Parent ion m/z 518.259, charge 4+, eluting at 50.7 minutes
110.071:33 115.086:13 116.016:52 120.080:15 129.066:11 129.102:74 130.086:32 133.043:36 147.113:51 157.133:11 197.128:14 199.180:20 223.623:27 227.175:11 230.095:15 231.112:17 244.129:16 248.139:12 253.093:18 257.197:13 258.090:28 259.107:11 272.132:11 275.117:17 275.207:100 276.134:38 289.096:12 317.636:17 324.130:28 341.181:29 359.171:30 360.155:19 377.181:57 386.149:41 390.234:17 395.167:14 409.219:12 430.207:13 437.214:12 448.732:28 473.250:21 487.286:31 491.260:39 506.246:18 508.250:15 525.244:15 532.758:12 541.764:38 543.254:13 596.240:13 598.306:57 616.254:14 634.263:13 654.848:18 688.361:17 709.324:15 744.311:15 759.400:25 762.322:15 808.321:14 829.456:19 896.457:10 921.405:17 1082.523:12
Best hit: QFTPC(cam)QLLADHANSPN(deam)KK
Confidence: 99%
Not ruled out: none
Calculated monoisotopic mass: 2069.0000 Da
Measured neutral mass: 2069.007 Da
Order not shown by the fragments: Q1-F2, P4-C5, N13-S14
Interpreted peaks:
110.071 33 Imm-H
115.086 13 ?
116.016 52 ?
120.080 15 Imm-F
129.066 11 ?
129.102 74 y1-18
130.086 32 y1-17
133.043 36 Imm-C(cam)
147.113 51 y1
157.133 11 ?
197.128 14 ?
199.180 20 int(LL-28)
223.623 27 ?
227.175 11 int(LL)
230.095 15 int(PC(cam)-28)
231.112 17 ?
244.129 16 int(N(deam)K)
248.139 12 a2
253.093 18 int(DH)
257.197 13 y2-18
258.090 28 int(PC(cam))
259.107 11 b2-17
272.132 11 ?
275.117 17 ?
275.207 100 y2
276.134 38 b2
289.096 12 int(C(cam)Q)
317.636 17 ?
324.130 28 int(ADH)
341.181 29 int(PN(deam)K)
359.171 30 b3-18
360.155 19 b3-17
377.181 57 b3
386.149 41 int(PC(cam)Q)
390.234 17 y3
395.167 14 int(ADHA)
409.219 12 ?
430.207 13 ?
437.214 12 int(LADH)
448.732 28 y8^2+
473.250 21 ?
487.286 31 y4
491.260 39 ?
506.246 18 y9^2+
508.250 15 ?
525.244 15 ?
532.758 12 y10-18^2+
541.764 38 y10^2+
543.254 13 ?
596.240 13 ?
598.306 57 y11^2+
616.254 14 b5-18
634.263 13 b5
654.848 18 y12^2+
688.361 17 y6
709.324 15 ?
744.311 15 b6-18
759.400 25 y7
762.322 15 b6
808.321 14 ?
829.456 19 ?
896.457 10 y8
921.405 17 ?
1082.523 12 y10

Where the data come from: Source organism: Homo sapiens. Recorded for this sample: clinical group: histologically normal; time: adult; material: heart; extract: SDS-PAGE gel protein fractionation; method: gel fractionation, LTQ Orbitrap Elite; fraction: 09. Protease: trypsin. Precursor fragmentation: HCD.